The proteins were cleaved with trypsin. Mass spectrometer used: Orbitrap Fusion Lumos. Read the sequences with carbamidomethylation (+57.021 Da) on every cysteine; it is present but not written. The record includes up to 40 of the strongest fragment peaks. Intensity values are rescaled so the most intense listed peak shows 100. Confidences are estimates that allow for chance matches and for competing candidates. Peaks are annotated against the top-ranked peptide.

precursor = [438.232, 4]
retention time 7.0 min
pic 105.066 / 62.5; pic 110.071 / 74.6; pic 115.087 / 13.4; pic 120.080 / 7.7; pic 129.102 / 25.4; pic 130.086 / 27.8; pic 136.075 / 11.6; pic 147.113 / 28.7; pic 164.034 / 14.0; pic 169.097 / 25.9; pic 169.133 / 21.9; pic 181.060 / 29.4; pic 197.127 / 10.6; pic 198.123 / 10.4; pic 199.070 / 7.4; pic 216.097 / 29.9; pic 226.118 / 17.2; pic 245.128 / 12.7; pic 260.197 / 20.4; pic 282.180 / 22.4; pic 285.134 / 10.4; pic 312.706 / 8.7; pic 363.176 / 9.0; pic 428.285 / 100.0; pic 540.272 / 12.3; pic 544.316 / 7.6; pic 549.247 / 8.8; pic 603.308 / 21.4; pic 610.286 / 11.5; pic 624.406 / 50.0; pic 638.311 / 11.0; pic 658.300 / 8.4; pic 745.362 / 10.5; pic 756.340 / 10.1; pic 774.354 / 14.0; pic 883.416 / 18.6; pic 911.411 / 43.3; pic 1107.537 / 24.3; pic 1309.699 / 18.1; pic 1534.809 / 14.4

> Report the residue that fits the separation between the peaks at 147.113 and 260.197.
For a gap of 113.084, the match is leucine or isoleucine (L/I), with residue mass 113.084.

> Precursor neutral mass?
That works out to 1748.899 Da: (m/z − 1.00728) × 4.

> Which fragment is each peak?
y1 +K 147.113
y2 +I 260.197
y4 +PA 428.285
y6 +PV 624.406
y6^2 312.706
y11 1309.699
y13 +PQ 1534.809
b2 +SQ 216.097
y1-H2O 129.102
y1-NH3 130.086
b2-NH3 199.070
internal-PA 169.097
internal-PV-CO 169.133
internal-PV 197.127
internal-QP-CO 198.123
internal-QP 226.118
internal-PAI 282.180
internal-HF 285.134
internal-PQH 363.176
internal-HFTY 549.247
internal-PQHFTY 774.354
imm H 110.071
imm F 120.080
imm Y 136.075

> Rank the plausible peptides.
SQPQHFTYHPVPAIK, very strong

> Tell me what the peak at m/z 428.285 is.
The ion y4 accounts for m/z 428.285: the last 4 residues (PAIK), charge 1+.

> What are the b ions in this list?
b2.